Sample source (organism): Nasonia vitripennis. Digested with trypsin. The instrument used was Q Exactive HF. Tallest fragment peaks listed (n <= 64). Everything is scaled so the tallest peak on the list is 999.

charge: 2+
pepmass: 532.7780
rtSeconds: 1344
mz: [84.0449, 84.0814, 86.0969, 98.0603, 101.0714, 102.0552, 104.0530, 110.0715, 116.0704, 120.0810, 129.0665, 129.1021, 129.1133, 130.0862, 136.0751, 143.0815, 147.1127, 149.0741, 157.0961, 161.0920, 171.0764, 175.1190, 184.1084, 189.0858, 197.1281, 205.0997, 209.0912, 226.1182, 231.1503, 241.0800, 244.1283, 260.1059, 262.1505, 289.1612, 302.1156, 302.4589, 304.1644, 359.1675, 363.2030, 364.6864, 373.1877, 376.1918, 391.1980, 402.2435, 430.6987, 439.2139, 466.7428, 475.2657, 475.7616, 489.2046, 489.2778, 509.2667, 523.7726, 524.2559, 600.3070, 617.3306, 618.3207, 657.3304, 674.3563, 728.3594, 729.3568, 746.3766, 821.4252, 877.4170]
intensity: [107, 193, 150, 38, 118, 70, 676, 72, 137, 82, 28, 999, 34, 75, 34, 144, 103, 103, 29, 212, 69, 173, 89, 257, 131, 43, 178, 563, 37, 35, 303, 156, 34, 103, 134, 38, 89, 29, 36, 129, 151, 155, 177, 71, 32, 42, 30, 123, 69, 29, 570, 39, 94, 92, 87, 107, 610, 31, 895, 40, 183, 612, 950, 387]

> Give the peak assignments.
821.4252 = y8; 674.3563 = y7; 489.2778 = y5; 226.1182 = b2-H2O; 244.1283 = b2; 84.0814 = immonium K-NH3; 391.1980 = b3; 175.1190 = y1; 373.1877 = b3-H2O; 86.0969 = immonium L/I; 475.2657 = y9++; 101.0714 = immonium Q; 617.3306 = y6; 84.0449 = immonium Q-NH3; 289.1612 = y3; 523.7726 = parent-H2O++; 524.2559 = parent-NH3++; 600.3070 = y6-NH3; 120.0810 = immonium F; 402.2435 = y4; 363.2030 = a3; 129.1133 = immonium R; 657.3304 = y7-NH3

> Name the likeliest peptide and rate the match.
DKFGQSIGGR - very strong
Probably co-isolated: STMQELNSR [z=2] - 189.0858 = b2; 262.1505 = y2; 376.1918 = y3; 618.3207 = y5; 746.3766 = y6; 877.4170 = y7